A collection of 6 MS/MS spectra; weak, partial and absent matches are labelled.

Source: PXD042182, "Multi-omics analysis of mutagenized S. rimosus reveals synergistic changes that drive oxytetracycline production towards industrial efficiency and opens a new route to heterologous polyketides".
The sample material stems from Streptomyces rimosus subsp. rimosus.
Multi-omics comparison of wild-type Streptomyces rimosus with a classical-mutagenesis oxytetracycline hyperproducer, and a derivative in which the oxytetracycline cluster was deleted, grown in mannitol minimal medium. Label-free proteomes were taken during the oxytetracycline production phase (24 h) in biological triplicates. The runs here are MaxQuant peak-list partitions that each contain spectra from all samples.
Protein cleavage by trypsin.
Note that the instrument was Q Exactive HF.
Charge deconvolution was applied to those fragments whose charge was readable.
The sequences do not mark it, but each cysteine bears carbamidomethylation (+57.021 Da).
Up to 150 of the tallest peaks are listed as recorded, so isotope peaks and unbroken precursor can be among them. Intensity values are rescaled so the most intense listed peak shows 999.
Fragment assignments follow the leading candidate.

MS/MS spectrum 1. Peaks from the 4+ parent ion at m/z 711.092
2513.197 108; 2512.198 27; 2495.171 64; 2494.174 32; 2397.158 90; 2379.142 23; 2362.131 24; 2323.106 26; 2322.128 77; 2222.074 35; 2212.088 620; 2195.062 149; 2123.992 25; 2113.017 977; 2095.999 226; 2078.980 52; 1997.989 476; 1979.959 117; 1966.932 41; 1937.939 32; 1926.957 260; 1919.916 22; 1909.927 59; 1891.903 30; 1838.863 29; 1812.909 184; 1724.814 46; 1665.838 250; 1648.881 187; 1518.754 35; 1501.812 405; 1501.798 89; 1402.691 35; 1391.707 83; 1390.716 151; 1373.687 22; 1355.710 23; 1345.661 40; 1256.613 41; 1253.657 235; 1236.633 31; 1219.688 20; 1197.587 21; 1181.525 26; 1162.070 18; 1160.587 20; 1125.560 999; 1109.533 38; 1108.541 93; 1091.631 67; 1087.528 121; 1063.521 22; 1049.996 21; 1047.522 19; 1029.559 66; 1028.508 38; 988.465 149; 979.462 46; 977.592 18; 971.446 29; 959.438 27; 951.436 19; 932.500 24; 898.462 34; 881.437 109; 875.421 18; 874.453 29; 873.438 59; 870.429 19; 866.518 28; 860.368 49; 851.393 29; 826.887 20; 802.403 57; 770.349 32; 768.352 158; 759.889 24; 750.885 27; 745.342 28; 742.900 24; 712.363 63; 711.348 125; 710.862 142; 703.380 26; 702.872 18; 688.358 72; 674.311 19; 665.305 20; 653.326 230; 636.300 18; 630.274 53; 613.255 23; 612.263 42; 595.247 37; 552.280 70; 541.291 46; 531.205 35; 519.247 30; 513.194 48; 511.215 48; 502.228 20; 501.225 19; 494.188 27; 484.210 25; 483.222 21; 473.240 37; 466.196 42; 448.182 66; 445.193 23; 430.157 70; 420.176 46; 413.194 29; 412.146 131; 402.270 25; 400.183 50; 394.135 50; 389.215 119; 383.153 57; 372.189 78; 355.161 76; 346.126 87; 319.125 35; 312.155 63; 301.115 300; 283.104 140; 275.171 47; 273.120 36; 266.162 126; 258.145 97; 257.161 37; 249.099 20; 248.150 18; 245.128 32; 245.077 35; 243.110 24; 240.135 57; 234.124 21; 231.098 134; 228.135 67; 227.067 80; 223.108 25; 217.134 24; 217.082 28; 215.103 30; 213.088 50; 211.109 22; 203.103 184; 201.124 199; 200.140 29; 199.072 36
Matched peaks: 1125.56 -> y_9, 2113.02 -> y_17, 2212.09 -> y_18, 1997.99 -> y_16, 301.12 -> int DGQ, 1926.96 -> y_15, 1665.84 -> y_13, 1253.66 -> y_10, 653.33 -> y_5, 2096.00 -> y_17-NH3, 201.12 -> b_2, 203.10 -> int TE-CO, 1812.91 -> y_14, 768.35 -> y_6, 1390.72 -> y_11, 2195.06 -> y_18-NH3, 231.10 -> int TE, 266.16 -> int HK, 389.22 -> y_3, 881.44 -> y_7, 258.15 -> y_2-NH3, 1108.54 -> y_9-NH3, 2397.16 -> y_20, 346.13 -> int TED, 1391.71 -> y_11 isotope, 227.07 -> int ED-H2O, 372.19 -> y_3-NH3, 2322.13 -> y_19-H2O, 430.16 -> int EDGQ, 552.28 -> y_4, 228.14 -> int QV, 448.18 -> int DANF, 2495.17 -> y_21-NH3, 312.16 -> b_3-H2O, 1909.93 -> y_15-NH3, 630.27 -> b_6, 213.09 -> int TE-H2O, 400.18 -> int DGQV, 275.17 -> y_2, 541.29 -> int FQHK, 612.26 -> b_6-H2O, 1028.51 -> y_8, 257.16 -> y_2-H2O, 473.24 -> int PFLD, 199.07 -> int DT-H2O, 245.08 -> int ED, 2494.17 -> y_21-H2O, 245.13 -> int PF, 1236.63 -> y_10-NH3, 215.10 -> int VD, 413.19 -> int FQH, 200.14 -> int QV-CO, 217.08 -> int DT, 750.89 -> y_12-H2O++, 2512.20 -> y_21, 494.19 -> int DTYN, 484.21 -> b_5-H2O, 217.13 -> int PF-CO, 759.89 -> y_12++, 243.11 -> int NQ, 445.19 -> b_4, 2379.14 -> y_20-H2O, 1373.69 -> y_11-NH3, 636.30 -> y_5-NH3, 1162.07 -> y_19-NH3++
Rank 1: VTEDGQVDANFFQHKPFLDTYNQK, firm, 99%
Chemical formula: C128H185N33O41

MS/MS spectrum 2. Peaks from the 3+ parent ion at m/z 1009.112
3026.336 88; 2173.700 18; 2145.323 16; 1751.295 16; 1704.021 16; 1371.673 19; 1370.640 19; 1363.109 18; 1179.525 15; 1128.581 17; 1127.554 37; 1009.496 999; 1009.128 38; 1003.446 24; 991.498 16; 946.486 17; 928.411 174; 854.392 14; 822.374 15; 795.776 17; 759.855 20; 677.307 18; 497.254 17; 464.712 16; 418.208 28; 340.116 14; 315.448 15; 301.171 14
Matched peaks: 928.41 -> y_10, 1127.55 -> y_12, 418.21 -> y_4, 1003.45 -> p-NH3+++, 1370.64 -> y_14, 1363.11 -> y_28++, 677.31 -> y_14-NH3++, 464.71 -> y_10++, 1179.53 -> b_12-H2O, 822.37 -> y_17++
Rank 1: TAQSHSGGNTQQNAGTDQDAKPGSGPDGGER, tentative, 60%

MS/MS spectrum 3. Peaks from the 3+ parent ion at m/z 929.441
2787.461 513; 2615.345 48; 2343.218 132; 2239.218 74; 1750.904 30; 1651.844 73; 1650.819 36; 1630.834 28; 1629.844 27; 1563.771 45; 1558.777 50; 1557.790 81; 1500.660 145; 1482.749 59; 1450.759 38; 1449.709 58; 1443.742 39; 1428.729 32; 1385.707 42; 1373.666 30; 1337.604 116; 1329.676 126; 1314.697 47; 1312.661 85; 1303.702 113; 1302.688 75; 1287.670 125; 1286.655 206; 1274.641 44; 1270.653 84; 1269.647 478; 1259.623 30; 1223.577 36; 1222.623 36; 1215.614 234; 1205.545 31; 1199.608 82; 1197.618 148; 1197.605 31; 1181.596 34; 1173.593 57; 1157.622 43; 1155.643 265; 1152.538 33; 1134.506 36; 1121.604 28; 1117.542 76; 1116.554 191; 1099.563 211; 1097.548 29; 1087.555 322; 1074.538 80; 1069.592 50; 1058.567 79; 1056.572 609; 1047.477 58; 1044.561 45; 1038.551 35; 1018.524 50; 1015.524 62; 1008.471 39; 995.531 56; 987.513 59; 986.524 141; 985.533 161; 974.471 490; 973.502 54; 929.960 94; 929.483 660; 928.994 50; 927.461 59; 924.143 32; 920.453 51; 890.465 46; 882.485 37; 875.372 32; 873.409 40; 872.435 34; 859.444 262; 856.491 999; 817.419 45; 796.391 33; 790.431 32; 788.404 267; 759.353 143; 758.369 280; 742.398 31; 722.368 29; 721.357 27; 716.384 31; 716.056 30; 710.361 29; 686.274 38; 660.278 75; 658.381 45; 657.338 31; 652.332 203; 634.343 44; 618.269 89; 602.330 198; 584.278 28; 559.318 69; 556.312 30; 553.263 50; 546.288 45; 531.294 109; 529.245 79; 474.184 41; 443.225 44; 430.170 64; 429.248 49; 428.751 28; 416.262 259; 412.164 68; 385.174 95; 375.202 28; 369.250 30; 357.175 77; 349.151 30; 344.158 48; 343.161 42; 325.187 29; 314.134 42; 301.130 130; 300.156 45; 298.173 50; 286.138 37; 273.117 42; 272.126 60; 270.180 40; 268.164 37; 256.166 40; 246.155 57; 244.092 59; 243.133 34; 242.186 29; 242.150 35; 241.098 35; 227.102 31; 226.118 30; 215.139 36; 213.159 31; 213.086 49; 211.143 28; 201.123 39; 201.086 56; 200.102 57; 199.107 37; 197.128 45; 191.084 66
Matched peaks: 974.47 -> y_9, 1269.65 -> y_12-NH3, 1087.56 -> y_10, 788.40 -> y_7, 859.44 -> y_8, 416.26 -> y_4, 1215.61 -> y_11, 1286.66 -> y_12, 652.33 -> b_7, 602.33 -> y_6, 1197.62 -> y_11-H2O, 1500.66 -> b_16, 1337.60 -> b_15, 531.29 -> y_5, 385.17 -> b_4, 1270.65 -> y_12-NH3 isotope, 357.18 -> a_4, 1117.54 -> y_22++, 430.17 -> int WADG, 244.09 -> int ADG, 1047.48 -> b_12-H2O, 1449.71 -> y_13, 246.16 -> y_2, 553.26 -> b_6, 300.16 -> int LDA, 1563.77 -> y_14, 314.13 -> b_3, 1008.47 -> b_11, 199.11 -> b_2, 286.14 -> a_3, 268.16 -> int PAV, 1223.58 -> b_14, 1134.51 -> b_13-H2O, 242.15 -> int GIA, 1152.54 -> b_13, 796.39 -> b_9, 1205.55 -> b_14-H2O, 349.15 -> int ANY, 721.36 -> b_8-H2O
Rank 1: TPDAPAVSGPDGSANYAQLDAWADGIAR, firm, 99%
Chemical formula: C120H180N34O43

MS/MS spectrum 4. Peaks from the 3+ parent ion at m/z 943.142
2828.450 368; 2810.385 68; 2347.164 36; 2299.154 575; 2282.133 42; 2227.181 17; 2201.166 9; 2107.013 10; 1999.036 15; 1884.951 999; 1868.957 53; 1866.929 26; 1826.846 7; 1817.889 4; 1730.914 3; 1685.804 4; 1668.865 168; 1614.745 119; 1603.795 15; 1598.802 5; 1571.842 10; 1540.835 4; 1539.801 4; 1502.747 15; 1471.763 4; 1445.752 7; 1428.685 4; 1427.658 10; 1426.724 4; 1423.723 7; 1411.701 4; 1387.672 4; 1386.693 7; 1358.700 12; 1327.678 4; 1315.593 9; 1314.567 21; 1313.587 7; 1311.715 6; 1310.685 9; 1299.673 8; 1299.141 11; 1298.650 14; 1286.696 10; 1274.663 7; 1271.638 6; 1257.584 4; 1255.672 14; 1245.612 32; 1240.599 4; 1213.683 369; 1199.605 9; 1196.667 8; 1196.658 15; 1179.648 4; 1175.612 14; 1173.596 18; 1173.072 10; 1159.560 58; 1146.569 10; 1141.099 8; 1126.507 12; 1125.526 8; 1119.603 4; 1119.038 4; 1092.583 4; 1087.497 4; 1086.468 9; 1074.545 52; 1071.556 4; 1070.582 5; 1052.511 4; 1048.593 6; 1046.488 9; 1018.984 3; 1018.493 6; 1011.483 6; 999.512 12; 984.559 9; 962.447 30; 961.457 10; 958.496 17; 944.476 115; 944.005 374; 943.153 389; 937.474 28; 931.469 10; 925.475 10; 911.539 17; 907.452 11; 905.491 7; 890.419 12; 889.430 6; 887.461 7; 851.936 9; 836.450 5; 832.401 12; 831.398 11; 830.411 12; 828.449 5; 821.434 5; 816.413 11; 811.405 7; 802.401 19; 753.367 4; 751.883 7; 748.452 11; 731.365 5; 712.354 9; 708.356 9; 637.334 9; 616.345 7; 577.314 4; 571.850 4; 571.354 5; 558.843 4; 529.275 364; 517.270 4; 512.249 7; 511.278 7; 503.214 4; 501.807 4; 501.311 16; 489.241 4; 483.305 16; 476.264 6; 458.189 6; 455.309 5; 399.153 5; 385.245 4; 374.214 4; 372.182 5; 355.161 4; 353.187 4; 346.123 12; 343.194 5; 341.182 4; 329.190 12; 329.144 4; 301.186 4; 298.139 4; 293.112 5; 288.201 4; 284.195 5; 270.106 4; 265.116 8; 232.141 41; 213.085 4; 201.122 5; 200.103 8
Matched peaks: 2299.15 -> b_21, 1213.68 -> b_11, 529.28 -> y_5, 1668.87 -> b_15, 1614.75 -> y_15, 1159.56 -> y_11, 2282.13 -> b_21-NH3, 232.14 -> y_2, 937.47 -> p-NH3+++, 483.31 -> b_4, 501.31 -> b_9++, 1196.66 -> b_11-NH3, 1298.65 -> b_24++, 830.41 -> y_8, 999.51 -> b_18++, 748.45 -> b_7, 1299.14 -> b_24++ isotope, 1173.07 -> y_22++, 1046.49 -> y_10, 1826.85 -> y_17, 512.25 -> y_5-NH3, 455.31 -> a_4, 298.14 -> int PAE, 355.16 -> int PAEG
Rank 1: RVNLPPAPRPDGPWDLSEVSDPAEGR, good, 90%
Chemical formula: C123H191N37O40

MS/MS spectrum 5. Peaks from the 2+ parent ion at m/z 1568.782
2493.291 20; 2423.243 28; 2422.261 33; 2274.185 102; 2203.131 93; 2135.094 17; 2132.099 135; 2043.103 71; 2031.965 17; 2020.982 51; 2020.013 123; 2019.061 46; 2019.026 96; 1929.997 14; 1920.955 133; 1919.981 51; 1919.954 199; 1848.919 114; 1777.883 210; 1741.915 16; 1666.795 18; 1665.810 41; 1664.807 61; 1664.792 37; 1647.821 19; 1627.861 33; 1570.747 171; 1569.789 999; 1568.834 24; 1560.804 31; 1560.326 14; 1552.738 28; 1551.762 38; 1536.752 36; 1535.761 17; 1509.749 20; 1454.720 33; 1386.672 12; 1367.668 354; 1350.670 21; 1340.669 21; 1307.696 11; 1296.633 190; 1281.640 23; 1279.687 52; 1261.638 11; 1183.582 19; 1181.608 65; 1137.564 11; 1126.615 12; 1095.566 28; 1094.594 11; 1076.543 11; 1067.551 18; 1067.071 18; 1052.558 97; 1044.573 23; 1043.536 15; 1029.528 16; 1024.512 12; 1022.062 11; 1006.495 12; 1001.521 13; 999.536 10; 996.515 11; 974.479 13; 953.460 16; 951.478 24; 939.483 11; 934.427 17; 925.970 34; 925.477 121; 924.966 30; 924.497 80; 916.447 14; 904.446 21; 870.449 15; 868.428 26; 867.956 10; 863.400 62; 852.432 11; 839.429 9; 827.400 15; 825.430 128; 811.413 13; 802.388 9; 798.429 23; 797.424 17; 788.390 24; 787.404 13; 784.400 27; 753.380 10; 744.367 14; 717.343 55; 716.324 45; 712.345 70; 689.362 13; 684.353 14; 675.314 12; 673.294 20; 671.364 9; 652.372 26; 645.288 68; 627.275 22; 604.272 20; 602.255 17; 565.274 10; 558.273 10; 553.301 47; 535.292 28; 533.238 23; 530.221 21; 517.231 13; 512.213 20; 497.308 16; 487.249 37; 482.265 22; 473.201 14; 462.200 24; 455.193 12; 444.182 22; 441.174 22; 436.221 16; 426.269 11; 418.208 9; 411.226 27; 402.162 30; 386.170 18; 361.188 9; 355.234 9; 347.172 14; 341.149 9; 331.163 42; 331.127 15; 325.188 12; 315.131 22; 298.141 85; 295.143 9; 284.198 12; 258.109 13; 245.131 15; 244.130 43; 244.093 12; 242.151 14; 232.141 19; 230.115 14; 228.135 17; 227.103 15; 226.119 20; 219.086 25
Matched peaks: 1367.67 -> b_13, 1777.88 -> b_17, 1919.95 -> b_19, 1296.63 -> b_12, 2132.10 -> b_21, 1920.96 -> b_19 isotope, 825.43 -> b_8, 2020.01 -> b_20 isotope, 1848.92 -> b_18, 2274.19 -> b_23, 1052.56 -> b_10, 2019.03 -> b_20, 2203.13 -> b_22, 298.14 -> int PAE, 924.50 -> b_9, 712.35 -> b_7, 645.29 -> y_8, 1181.61 -> b_11, 863.40 -> y_10, 553.30 -> int PAELAA, 716.32 -> y_9, 244.13 -> y_3, 331.16 -> y_4, 1664.79 -> b_16, 924.97 -> b_18++, 411.23 -> int PAEL, 951.48 -> b_19-H2O++, 1281.64 -> y_27++, 627.28 -> y_8-H2O, 315.13 -> int EGAG, 482.27 -> int PAELA, 226.12 -> y_3-H2O, 934.43 -> y_11, 1535.76 -> b_15, 228.14 -> int VQ, 245.13 -> y_3 isotope, 331.13 -> int DASG, 230.12 -> int QE-CO, 916.45 -> b_18-NH3++, 242.15 -> int AAV, 347.17 -> int AFAG, 684.35 -> a_7, 517.23 -> y_6, 258.11 -> int QE, 244.09 -> int GAD, 284.20 -> int AVL, 361.19 -> int AAFA, 355.23 -> int LAAV
Rank 1: LFEGAGHLVQEDAPAELAAVLAAFAGADASGPA, firm, 99%
Chemical formula: C140H214N36O46

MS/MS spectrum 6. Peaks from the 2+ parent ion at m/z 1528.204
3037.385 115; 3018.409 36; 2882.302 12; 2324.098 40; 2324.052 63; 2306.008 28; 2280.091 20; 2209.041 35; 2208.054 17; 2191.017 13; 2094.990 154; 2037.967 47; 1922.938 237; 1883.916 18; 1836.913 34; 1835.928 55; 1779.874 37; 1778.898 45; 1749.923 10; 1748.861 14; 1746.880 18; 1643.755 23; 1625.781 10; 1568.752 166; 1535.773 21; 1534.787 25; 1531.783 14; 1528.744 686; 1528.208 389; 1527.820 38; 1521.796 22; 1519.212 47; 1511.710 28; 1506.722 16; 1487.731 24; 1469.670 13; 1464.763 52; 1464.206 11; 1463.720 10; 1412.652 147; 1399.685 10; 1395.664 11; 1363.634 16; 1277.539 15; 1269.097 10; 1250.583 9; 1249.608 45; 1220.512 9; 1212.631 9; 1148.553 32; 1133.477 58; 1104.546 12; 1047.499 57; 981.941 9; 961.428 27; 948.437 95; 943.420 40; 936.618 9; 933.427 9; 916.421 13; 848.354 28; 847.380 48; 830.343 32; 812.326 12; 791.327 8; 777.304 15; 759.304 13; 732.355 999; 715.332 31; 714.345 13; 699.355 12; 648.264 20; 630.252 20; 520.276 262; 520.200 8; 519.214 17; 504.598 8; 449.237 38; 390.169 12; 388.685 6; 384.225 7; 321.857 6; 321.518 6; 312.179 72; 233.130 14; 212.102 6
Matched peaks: 732.36 -> y_6, 1528.21 -> p++, 520.28 -> y_4, 1922.94 -> y_18, 1568.75 -> y_14, 2094.99 -> y_20, 1412.65 -> y_12, 948.44 -> y_8, 312.18 -> y_2, 2324.05 -> b_24, 1133.48 -> b_12, 1047.50 -> y_9, 1835.93 -> y_17, 847.38 -> y_7, 2037.97 -> y_19, 1519.21 -> p-H2O++, 1778.90 -> y_16, 1249.61 -> y_11, 943.42 -> b_10-H2O, 449.24 -> y_3, 2209.04 -> b_23, 1148.55 -> y_10, 830.34 -> b_9-H2O, 715.33 -> y_6-NH3, 848.35 -> b_9, 1511.71 -> y_13, 2306.01 -> b_24-H2O, 961.43 -> b_10, 1643.76 -> b_18, 630.25 -> b_7-H2O, 648.26 -> b_7, 519.21 -> b_6, 2208.05 -> y_21, 1363.63 -> b_28-H2O++, 1277.54 -> b_14, 777.30 -> b_8, 759.30 -> b_8-H2O, 2191.02 -> b_23-H2O, 714.35 -> y_6-H2O, 1469.67 -> b_16-H2O, 1104.55 -> y_21++, 390.17 -> int PYE, 1269.10 -> y_24++, 1220.51 -> b_13, 212.10 -> int GGP
Rank 1: GSGGPYEEALGDSGPIGVYTTVTDPDAHHR, firm, 99%
Chemical formula: C131H195N37O48